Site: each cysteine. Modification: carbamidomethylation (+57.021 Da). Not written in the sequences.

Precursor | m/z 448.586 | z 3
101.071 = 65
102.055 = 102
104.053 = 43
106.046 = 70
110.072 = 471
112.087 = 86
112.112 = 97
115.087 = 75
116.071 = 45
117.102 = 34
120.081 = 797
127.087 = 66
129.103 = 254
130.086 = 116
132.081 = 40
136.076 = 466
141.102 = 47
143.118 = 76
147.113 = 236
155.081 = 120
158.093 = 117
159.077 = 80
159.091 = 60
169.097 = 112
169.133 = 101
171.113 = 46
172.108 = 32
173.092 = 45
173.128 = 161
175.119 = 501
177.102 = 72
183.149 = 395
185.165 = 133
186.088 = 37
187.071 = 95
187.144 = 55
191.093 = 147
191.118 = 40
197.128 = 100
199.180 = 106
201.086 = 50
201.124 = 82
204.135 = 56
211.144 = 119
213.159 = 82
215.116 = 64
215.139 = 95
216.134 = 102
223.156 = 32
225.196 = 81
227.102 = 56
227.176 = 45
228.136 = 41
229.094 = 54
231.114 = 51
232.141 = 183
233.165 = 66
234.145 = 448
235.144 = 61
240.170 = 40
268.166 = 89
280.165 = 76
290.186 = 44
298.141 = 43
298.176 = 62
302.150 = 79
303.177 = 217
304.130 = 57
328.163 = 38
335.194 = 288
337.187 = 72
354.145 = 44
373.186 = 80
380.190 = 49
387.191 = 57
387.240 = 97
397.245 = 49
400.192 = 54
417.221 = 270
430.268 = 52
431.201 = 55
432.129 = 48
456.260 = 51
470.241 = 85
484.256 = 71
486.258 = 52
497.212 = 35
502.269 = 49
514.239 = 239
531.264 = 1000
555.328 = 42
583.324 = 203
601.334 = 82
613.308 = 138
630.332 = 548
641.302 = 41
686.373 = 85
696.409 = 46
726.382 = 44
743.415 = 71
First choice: FGPLSVLVNNAGR
P(correct): 99%
Molecular formula: C60H98N18O17; Matched intensity: 43%; Bond coverage: 9 of 12; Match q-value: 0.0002; Protein: Ketoacyl reductase (actIII1, A0ABY3YSU2); Residues: 82-94; Measured neutral mass: 1342.736 Da
Ions assigned: immonium R-NH3 (112.087), immonium F (120.081), y1-NH3+ (158.093), y1+ (175.119), a2+ (177.102), y2-NH3+ (215.116), y2+ (232.141), int. GPL (268.166), int. PLS-H2O (280.165), int. PLS (298.176), b3+ (302.150), y3+ (303.177), int. VNN (328.163), int. PLSV (397.245), y4-NH3+ (400.192), y4+ (417.221), y9-H2O++ (456.260), b5-H2O+ (484.256), b5+ (502.269), y5-NH3+ (514.239), y5+ (531.264), b6-H2O+ (583.324), b6+ (601.334), y6-NH3+ (613.308), y6+ (630.332), b7-H2O+ (696.409), y7+ (743.415)

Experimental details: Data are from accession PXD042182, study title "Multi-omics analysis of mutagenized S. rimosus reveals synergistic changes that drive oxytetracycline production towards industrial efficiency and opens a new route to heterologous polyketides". The sample originates from Streptomyces rimosus subsp. rimosus. Sample details: material: cells. Proteolysis was carried out with trypsin. The instrument was Q Exactive HF. Charge deconvolution was applied to those fragments whose charge was readable.